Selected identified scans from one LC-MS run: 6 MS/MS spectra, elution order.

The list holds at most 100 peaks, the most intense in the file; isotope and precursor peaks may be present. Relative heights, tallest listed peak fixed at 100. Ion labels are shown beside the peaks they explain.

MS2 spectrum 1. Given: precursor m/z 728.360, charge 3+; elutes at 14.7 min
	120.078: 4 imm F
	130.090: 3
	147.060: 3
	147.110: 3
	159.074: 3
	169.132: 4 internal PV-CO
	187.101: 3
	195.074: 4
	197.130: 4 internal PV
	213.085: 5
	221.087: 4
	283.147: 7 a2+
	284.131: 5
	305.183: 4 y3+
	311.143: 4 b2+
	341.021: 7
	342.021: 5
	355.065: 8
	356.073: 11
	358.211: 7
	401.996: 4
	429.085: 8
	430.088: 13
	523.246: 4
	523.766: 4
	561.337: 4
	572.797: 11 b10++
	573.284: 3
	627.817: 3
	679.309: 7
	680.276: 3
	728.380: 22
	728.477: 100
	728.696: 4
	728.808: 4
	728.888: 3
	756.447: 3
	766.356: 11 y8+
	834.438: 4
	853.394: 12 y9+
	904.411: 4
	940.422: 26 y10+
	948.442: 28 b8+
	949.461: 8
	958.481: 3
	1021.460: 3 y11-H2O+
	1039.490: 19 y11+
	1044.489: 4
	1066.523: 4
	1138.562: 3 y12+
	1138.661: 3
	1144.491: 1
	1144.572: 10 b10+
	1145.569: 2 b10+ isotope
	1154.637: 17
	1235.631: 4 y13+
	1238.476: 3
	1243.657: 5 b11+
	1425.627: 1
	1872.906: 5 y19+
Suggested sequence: YFPREPSAPVVSSSSTGEASK, highly likely
Molecular formula: C95H147N25O34
Explained intensity: 35%
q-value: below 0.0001
Order taken from the database: Y1-F2, P3-A8, S14-E18, A19-K21

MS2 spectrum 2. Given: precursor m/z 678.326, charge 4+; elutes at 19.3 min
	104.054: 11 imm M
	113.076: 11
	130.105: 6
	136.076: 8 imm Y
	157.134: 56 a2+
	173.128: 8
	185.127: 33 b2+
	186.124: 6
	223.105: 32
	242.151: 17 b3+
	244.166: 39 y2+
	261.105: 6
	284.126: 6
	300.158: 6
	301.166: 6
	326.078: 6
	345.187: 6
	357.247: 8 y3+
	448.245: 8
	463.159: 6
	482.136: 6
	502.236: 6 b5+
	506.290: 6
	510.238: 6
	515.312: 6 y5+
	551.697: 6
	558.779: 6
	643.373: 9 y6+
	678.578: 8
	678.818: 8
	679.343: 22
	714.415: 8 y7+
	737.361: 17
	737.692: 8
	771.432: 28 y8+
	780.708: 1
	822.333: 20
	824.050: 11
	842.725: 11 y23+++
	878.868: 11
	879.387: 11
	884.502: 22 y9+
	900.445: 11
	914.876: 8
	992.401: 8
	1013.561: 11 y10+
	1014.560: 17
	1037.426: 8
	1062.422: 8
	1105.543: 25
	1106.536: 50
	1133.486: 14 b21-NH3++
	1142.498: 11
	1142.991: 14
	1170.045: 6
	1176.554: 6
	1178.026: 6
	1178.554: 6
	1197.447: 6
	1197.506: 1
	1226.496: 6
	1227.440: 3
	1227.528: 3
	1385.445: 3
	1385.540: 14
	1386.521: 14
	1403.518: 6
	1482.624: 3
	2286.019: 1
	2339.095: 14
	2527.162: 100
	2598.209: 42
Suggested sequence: LAGMESDAERDAYC[Carbamidomethyl]KELGAQSALPK, highly likely
Molecular formula: C113H184N32O41S2
Explained intensity: 31%
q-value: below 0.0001
Order taken from the database: L1-A2, M4-E5, S6-K15, S21-A22, P24-K25

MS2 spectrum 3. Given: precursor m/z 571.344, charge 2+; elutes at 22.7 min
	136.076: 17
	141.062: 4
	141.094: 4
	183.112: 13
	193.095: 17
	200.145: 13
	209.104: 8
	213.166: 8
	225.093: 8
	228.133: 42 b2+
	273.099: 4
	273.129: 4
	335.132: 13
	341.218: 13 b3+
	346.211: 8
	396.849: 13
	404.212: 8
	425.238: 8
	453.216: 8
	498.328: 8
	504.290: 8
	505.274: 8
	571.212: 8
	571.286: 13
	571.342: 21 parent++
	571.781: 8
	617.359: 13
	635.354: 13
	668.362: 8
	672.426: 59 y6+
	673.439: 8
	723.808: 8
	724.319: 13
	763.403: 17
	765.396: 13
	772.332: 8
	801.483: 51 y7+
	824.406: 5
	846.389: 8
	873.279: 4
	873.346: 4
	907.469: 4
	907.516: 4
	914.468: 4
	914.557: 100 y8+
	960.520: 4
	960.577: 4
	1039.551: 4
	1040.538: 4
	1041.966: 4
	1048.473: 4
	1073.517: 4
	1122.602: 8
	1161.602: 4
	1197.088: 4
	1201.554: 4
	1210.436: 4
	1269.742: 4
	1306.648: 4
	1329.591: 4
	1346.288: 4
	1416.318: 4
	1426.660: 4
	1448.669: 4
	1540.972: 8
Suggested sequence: LNLETTPLIK, highly likely
Molecular formula: C52H92N12O16
Explained intensity: 40%
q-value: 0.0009
Order taken from the database: L1-N2, T5-K10

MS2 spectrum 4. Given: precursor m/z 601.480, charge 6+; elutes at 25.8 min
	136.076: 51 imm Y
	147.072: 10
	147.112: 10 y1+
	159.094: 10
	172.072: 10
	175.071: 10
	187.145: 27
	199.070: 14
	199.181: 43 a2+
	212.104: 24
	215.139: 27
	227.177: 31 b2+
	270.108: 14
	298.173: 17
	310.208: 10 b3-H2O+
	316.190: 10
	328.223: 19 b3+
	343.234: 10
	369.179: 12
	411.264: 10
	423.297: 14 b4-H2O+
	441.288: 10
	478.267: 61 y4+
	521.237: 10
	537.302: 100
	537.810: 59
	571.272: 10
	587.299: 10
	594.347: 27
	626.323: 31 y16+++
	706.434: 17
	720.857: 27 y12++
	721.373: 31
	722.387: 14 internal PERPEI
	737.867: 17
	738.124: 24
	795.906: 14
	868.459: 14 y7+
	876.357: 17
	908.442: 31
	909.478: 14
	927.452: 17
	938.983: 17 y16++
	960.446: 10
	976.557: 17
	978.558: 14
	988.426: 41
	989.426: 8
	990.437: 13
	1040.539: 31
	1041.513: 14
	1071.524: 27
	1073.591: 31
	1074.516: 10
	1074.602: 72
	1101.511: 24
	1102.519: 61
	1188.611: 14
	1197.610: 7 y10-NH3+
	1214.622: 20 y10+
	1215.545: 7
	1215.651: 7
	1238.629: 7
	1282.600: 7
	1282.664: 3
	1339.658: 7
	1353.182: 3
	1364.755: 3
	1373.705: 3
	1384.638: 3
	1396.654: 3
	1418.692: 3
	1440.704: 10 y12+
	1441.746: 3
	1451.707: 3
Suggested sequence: IITLTDPERPEIADYPNPKPEFAQFKDPYAK, highly likely
Molecular formula: C167H251N39O50
Explained intensity: 26%
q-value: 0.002
Order taken from the database: L4-Y15, P16-K19, P20-E21, F22-Q24, F25-D27, P28-A30
Likely co-fragmented peptide: SSNGERDELLIIPGDVSFKPVK [z=4] - b2+ at 175.071, y3+ at 343.234, b9+ at 988.426, y10+ at 1073.591, b10+ at 1101.511

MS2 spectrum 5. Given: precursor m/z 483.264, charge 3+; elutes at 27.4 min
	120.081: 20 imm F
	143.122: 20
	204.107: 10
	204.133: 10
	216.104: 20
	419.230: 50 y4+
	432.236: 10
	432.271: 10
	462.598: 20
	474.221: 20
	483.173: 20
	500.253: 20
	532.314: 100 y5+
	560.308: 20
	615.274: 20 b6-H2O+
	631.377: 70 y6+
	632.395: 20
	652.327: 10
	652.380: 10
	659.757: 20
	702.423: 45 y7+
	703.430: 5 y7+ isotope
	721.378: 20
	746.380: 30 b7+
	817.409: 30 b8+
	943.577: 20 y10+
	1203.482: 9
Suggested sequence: EFVEAGLAVISNAK, highly likely
Molecular formula: C65H106N16O21
Explained intensity: 59%
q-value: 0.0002
Order taken from the database: E1-E4, A5-L7, S11-K14

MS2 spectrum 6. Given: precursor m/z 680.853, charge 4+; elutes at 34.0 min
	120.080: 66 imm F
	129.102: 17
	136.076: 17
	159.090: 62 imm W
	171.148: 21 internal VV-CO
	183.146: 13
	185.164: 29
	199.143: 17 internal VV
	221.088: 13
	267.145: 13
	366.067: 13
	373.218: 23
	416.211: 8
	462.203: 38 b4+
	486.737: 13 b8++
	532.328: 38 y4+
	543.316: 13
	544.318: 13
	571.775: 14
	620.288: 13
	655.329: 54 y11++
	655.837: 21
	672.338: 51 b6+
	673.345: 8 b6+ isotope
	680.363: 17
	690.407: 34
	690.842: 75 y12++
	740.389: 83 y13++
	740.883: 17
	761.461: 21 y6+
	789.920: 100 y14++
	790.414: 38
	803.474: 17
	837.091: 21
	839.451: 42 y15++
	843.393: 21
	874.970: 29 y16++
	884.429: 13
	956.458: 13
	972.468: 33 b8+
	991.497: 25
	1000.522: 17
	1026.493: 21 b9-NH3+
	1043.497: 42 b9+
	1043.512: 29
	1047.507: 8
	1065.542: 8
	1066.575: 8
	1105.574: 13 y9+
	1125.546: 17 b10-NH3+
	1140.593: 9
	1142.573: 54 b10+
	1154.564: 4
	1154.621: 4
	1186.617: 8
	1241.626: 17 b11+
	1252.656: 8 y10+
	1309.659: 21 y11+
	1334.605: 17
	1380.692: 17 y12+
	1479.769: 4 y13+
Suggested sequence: SKMDPLWNAVVVAGFNDDKTPFLR, almost certain
Molecular formula: C124H190N32O35S
Explained intensity: 64%
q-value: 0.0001
Order taken from the database: S1-D4, P5-L6, W7-N8, N16-D18, K19-T20, P21-R24

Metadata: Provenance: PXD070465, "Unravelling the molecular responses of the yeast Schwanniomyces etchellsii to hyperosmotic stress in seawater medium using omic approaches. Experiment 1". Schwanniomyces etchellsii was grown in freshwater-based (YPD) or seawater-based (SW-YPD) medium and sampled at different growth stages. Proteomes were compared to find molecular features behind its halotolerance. Conditions of this sample: organism: Schwanniomyces etchellsii; strain: CECT 11406; material: yeast cells. Enzymatic digestion was performed using trypsin. The peptides were measured on TripleTOF 6600+.